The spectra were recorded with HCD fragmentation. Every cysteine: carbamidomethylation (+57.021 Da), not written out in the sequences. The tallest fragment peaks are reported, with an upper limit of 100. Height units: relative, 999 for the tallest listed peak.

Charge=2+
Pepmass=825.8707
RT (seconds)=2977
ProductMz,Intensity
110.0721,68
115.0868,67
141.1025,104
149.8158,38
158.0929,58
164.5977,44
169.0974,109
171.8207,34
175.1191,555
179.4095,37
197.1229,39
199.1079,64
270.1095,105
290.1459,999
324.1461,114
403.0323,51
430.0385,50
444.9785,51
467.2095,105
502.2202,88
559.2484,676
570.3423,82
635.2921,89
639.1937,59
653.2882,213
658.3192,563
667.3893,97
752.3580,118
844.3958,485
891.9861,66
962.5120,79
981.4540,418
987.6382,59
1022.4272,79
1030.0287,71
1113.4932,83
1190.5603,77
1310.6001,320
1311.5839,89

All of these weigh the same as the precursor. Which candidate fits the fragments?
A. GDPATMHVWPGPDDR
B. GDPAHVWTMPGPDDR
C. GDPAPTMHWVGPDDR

The answer is GDPAPTMHWVGPDDR, option C.

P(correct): 99%
Ions assigned: y1 +R (175.1191) | y2 +D (290.1459) | y5 +GPD (559.2484) | y6 +V (658.3192) | y7 +W (844.3958) | y8 +H (981.4540) | y11 +PTM (1310.6001) | b3 +GDP (270.1095) | y1-NH3 (158.0929) | internal PA-CO (141.1025) | internal PA (169.0974) | internal PT (199.1079) | internal HW (324.1461) | internal PTMH (467.2095) | internal PTMHW (653.2882) | internal PTMHWV (752.3580) | imm(H) (110.0721)